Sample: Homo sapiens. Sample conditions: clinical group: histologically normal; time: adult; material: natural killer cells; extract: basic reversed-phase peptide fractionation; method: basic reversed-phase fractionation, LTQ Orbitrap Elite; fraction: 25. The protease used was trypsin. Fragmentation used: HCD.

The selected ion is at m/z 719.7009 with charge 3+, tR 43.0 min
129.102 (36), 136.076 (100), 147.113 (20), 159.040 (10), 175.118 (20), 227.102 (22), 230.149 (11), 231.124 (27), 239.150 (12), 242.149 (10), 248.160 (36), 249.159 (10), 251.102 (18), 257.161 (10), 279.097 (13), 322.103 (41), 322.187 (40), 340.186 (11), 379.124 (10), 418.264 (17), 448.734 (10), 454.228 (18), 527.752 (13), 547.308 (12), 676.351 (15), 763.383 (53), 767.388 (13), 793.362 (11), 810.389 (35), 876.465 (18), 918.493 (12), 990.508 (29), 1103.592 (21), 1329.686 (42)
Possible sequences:
* [+43.0058]-DYIQKHPELNISEEGITK	firm
Modifications: carbamylation on the N-terminus
Chemical formula: C94H149N25O33
Precursor mass error: +2.7 ppm
Explained intensity: 76%
Observed mass: 2156.081 Da
Peaks accounted for: 129.102 -> y1-H2O, 136.076 -> Y immonium, 147.113 -> y1, 159.040 -> b1, 227.102 -> internal PE, 230.149 -> y2-H2O, 242.149 -> internal IQ, 248.160 -> y2, 257.161 -> internal QK, 322.103 -> b2, 340.186 -> internal PEL, 418.264 -> y4, 454.228 -> b7-H2O(2+), 527.752 -> b8(2+), 547.308 -> y5, 676.351 -> y6, 763.383 -> y7, 810.389 -> b6-H2O, 876.465 -> y8, 918.493 -> y16(2+), 990.508 -> y9, 1103.592 -> y10, 1329.686 -> y12